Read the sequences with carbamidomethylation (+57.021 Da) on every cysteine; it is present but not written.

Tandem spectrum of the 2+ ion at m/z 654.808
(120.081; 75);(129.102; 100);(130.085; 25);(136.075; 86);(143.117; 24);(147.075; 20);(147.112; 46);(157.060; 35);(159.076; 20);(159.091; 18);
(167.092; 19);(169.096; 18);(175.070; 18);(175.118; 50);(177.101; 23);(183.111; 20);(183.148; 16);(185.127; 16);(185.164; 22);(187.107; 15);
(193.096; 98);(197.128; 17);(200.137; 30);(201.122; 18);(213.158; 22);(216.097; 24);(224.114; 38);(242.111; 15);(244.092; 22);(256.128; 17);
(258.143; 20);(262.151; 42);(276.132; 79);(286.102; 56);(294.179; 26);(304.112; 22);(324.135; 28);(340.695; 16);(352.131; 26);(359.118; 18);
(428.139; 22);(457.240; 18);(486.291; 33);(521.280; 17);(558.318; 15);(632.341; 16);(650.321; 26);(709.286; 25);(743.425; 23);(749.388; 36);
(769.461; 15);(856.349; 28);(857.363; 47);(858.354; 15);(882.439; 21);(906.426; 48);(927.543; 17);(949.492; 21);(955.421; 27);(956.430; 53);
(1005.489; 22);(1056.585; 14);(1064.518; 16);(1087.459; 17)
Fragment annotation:
- 129.102: y1-18
- 136.075: imm. Y
- 120.081: imm. F
- 286.102: b3-18
- 906.426: y7
- 147.112: y1
- 157.060: b2-18
- 294.179: y2
- 130.085: y1-17
- 304.112: b3
- 1005.489: y8
- 147.075: a2
- 457.240: y3
- 175.070: b2
Putative peptide: SSEVSNTFYFK, very high, 99%
Matched intensity: 32% | Bond coverage: 6 of 10 | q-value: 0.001 | Order taken from the database: S5-F8

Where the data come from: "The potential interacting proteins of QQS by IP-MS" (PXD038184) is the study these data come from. Sample source (organism): Arabidopsis thaliana. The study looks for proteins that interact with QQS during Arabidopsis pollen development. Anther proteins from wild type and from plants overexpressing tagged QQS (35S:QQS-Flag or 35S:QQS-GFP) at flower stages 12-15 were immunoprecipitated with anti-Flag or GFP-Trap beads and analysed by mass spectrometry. Sample conditions: material: anthers; time: flower stage 12-15; extract: immunoprecipitate. Protein digestion was performed with trypsin. MS/MS on LTQ, fragmentation by HCD.